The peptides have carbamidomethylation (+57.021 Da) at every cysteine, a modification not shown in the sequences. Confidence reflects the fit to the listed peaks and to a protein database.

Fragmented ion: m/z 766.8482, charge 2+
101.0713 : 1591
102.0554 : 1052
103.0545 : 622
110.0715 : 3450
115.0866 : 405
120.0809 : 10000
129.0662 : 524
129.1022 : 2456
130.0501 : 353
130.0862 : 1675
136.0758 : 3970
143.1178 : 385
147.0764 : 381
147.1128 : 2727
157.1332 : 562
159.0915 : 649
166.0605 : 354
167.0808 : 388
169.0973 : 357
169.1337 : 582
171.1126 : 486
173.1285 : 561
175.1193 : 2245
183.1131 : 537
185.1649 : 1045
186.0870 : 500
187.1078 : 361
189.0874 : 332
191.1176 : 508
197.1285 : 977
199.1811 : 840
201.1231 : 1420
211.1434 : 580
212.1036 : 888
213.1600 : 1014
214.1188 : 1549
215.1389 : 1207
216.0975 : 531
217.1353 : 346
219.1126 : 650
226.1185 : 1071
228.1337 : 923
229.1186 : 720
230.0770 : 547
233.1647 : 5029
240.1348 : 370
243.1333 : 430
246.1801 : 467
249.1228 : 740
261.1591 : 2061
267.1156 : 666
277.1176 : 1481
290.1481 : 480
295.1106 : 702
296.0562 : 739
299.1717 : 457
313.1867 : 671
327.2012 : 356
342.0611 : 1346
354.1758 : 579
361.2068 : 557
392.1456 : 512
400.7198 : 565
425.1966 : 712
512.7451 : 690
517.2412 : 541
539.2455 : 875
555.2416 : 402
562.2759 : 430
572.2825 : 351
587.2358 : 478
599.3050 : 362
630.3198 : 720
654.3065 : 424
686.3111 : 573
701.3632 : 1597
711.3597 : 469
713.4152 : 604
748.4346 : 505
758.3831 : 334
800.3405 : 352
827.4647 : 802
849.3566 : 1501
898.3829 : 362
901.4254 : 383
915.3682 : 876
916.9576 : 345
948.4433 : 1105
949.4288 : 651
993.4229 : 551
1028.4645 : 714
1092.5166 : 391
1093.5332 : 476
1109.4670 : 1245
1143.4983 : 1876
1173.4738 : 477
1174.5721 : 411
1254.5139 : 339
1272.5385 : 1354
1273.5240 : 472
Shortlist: {"IFEDLDNFNYDK": "99%"}
Bond coverage: 8 of 11
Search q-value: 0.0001
Organism: Danio rerio
Residues whose order the peaks leave open: I1-F2, D6-N7, Y10-D11
Ion assignments:
147.11: y1
425.20: y3
539.25: y4
686.31: y5
915.37: y7
1028.46: y8
1143.50: y9
1272.54: y10
261.16: b2
129.10: y1-18
130.09: y1-17
1254.51: b10-17
233.16: a2
392.15: internal-FED
102.06: E immonium
120.08: F immonium
136.08: Y immonium

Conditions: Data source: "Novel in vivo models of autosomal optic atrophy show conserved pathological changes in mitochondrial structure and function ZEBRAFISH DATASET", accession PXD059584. The sample derives from Danio rerio. Experimental condition: material: larval heads. Proteins were proteolysed with trypsin. The instrument in this experiment was Q Exactive. Fragment m/z values are singly charged equivalents where a charge could be assigned, and as recorded otherwise.